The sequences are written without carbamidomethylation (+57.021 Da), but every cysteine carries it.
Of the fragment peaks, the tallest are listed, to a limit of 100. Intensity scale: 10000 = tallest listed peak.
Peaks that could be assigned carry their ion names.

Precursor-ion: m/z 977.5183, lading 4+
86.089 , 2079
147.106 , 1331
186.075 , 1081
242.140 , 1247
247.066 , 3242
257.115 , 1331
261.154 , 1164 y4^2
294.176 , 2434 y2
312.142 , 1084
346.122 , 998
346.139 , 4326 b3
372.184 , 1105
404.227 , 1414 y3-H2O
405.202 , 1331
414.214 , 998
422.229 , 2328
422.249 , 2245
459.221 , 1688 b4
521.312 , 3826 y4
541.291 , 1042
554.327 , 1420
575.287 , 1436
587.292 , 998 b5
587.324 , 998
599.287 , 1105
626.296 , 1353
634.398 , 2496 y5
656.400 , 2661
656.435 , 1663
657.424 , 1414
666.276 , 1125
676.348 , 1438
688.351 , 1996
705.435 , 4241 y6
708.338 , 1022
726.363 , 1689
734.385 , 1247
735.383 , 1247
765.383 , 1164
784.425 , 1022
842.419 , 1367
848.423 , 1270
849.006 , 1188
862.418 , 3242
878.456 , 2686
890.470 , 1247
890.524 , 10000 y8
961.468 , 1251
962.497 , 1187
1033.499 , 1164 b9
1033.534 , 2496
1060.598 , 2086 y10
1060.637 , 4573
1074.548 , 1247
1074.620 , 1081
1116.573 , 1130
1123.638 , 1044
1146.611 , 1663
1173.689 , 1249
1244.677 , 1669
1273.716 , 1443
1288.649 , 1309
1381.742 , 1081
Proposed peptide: MDVLQFLEGIPVDENAVHVLVDNNGQGLGQALVQFK
ID confidence: highly likely, 90%
Chemical formula: C174H276N46O54S
Mass error: +11.6 ppm
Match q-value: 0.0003
Protein: RNA-binding protein 12 (RBM12, Q9NTZ6)
Protein's organism: Homo sapiens
Precursor neutral mass: 3906.044 Da
Residues the ladder does not order: M1-V3, F6-G9, I10-Q26, G27-L28, G29-Q30, V33-Q34, F35-K36

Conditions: Sample origin: Homo sapiens. Deep proteome profiling of a human induced pluripotent stem cell line by single-shot LC-MS/MS on a two-meter monolithic silica C18 capillary column without prefractionation. there are no experimental groups. Experimental condition: strain: 414C2 induced pluripotent stem cell line; material: cells. The sample was digested using trypsin. Tandem mass spectra were obtained on TripleTOF 5600.